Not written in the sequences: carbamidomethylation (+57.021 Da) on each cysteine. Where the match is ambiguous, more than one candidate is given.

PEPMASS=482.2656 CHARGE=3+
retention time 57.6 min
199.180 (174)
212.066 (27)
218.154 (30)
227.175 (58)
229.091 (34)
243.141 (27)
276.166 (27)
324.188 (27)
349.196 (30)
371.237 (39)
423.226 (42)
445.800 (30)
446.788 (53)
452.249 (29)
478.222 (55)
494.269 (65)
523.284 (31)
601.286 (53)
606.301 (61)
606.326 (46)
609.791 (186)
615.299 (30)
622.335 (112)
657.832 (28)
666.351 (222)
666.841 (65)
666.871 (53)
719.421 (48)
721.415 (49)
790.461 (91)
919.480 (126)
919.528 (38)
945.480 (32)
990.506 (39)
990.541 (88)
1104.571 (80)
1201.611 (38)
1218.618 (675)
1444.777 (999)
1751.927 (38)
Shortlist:
- LLNNAEAIKEMAK	99%
Modified residues: none | Calculated mass: 1443.7755 Da | Precursor error: -0.4 ppm | Intensity explained: 72% | Cleavages seen: 10 of 12 | Source protein: Williams-beuren syndrome critical region protein (D915_008989, A0A4E0RXD8) | Residues: 35-47 | Protein's organism: Fasciola hepatica | Precursor neutral mass: 1443.775 Da
Explained peaks:
199.180 (174) [a2]
212.066 (27) [n/a]
218.154 (30) [y2]
227.175 (58) [b2]
229.091 (34) [internal NN]
243.141 (27) [n/a]
276.166 (27) [n/a]
324.188 (27) [b3-NH3]
349.196 (30) [y3]
371.237 (39) [n/a]
423.226 (42) [n/a]
445.800 (30) [n/a]
446.788 (53) [n/a]
452.249 (29) [n/a]
478.222 (55) [n/a]
494.269 (65) [n/a]
523.284 (31) [n/a]
601.286 (53) [y11-NH3++]
606.301 (61) [n/a]
606.326 (46) [y5]
609.791 (186) [n/a]
615.299 (30) [n/a]
622.335 (112) [n/a]
657.832 (28) [y12-NH3++]
666.351 (222) [y12++]
666.841 (65) [n/a]
666.871 (53) [n/a]
719.421 (48) [y6]
721.415 (49) [n/a]
790.461 (91) [y7]
919.480 (126) [y8]
919.528 (38) [n/a]
945.480 (32) [n/a]
990.506 (39) [n/a]
990.541 (88) [y9]
1104.571 (80) [y10]
1201.611 (38) [y11-NH3]
1218.618 (675) [y11]
1444.777 (999) [precursor]
1751.927 (38) [n/a]

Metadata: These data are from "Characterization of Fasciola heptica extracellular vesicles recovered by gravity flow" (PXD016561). Derived from Fasciola hepatica. Recorded for this sample: material: extracellular vesicles from excretory-secretory products; time: adult stage, 5 h culture; extract: gravity flow dialysis isolation. Enzyme used for proteolysis: trypsin.